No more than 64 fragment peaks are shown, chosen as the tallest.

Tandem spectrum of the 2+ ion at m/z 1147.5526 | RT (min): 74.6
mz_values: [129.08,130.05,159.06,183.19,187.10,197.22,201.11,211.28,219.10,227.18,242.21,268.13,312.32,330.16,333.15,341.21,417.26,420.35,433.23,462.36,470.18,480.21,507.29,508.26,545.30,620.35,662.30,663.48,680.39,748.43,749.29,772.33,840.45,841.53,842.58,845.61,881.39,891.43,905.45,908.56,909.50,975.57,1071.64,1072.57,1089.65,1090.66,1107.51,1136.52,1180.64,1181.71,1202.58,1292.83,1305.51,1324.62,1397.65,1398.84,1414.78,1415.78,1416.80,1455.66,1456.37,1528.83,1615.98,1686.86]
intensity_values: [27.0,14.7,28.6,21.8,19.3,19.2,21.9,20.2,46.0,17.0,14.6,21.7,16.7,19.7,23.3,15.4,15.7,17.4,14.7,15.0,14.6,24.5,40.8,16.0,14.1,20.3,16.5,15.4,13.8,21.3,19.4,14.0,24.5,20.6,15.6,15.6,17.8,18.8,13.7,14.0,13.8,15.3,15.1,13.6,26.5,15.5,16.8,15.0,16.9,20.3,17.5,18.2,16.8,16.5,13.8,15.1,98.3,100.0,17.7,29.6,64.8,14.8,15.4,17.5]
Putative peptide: M[Oxidation]ANFEASLPDINNLQISEGSK (high)
Theoretical neutral mass: 2293.0896 Da
Bond coverage: 12 of 20
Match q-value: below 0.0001
Organism: Mus musculus
Precursor neutral mass: 2293.091 Da
Residues whose order the peaks leave open: M1-A2, E5-A6, S7-L8, P9-D10, N13-L14, E18-K21
Fragment ions: y1-H2O at 129.08, b2-H2O at 201.11, b2 at 219.10, b3 at 333.15, y4 at 420.35, b4-H2O at 462.36, b4 at 480.21, y5 at 507.29, y5 M+1 at 508.26, y10 2+ at 545.30, y6 at 620.35, b6-H2O at 662.30, b6 at 680.39, y7 at 748.43, y9 at 975.57, y10 at 1089.65, y10 M+1 at 1090.66, y11 at 1202.58, y13 at 1414.78, b13-H2O at 1415.78, b13-H2O M+1 at 1416.80, b14-H2O at 1528.83

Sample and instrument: This sample is of Mus musculus origin. Sample conditions: strain: Swiss; material: brain synaptic membrane fraction; time: postnatal day 15; extract: immunoprecipitation, on-bead tryptic digest. The digest was prepared with trypsin. Fragmentation: HCD; instrument: Orbitrap Fusion Lumos. Expect fragment mass errors of up to 0.5 m/z.